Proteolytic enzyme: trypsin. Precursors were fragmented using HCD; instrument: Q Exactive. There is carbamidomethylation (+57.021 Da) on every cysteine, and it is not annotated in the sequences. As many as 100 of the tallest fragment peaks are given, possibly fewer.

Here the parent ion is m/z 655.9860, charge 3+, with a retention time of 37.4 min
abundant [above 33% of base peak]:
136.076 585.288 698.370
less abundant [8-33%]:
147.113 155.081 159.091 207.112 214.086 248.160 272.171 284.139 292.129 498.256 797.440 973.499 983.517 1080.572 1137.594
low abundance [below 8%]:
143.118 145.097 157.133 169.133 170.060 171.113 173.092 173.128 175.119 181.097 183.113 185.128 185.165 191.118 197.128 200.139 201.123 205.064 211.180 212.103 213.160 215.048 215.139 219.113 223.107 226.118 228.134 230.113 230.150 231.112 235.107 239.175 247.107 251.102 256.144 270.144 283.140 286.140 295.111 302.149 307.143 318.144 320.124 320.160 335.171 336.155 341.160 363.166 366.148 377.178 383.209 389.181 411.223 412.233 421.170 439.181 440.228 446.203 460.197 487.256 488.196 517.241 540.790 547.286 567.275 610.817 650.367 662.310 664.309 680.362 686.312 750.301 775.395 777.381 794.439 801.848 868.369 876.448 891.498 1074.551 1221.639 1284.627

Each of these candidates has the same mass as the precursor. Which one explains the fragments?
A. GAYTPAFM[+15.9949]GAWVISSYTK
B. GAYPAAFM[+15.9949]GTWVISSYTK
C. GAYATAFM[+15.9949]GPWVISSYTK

Answer: C

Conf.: firm
Labelled peaks:
| m/z | ion |
|---|---|
| 136.076 | imm(Y) |
| 145.097 | int. AT-CO |
| 147.113 | y1 |
| 155.081 | int. GP |
| 159.091 | imm(W) |
| 173.092 | int. AT |
| 173.128 | int. IS-CO |
| 183.113 | int. IS-H2O |
| 185.165 | int. VI-CO |
| 191.118 | int. AF-CO |
| 201.123 | int. IS |
| 205.064 | int. M[+15.9949]G |
| 207.112 | int. AY-CO |
| 213.160 | int. VI |
| 219.113 | int. AF |
| 223.107 | int. SY-CO |
| 230.150 | y2-H2O |
| 235.107 | int. AY |
| 248.160 | y2 |
| 251.102 | int. SY |
| 284.139 | y5-H2O++ |
| 292.129 | b3 |
| 295.111 | int. FM[+15.9949] |
| 302.149 | int. TAF-H2O |
| 318.144 | int. YAT-H2O |
| 320.160 | int. TAF |
| 335.171 | a4 |
| 336.155 | int. YAT |
| 341.160 | int. GPW |
| 363.166 | b4 |
| 366.148 | int. AFM[+15.9949] |
| 383.209 | int. PWV |
| 411.223 | y3 |
| 439.181 | int. SSYT |
| 440.228 | int. GPWV |
| 446.203 | b5-H2O |
| 488.196 | int. M[+15.9949]GPW |
| 498.256 | y4 |
| 517.241 | b6-H2O |
| 540.790 | y9++ |
| 567.275 | y5-H2O |
| 585.288 | y5 |
| 664.309 | b7-H2O |
| 680.362 | y6-H2O |
| 698.370 | y6 |
| 797.440 | y7 |
| 868.369 | b9-H2O |
| 983.517 | y8 |
| 1080.572 | y9 |
| 1137.594 | y10 |
| 1284.627 | y11 |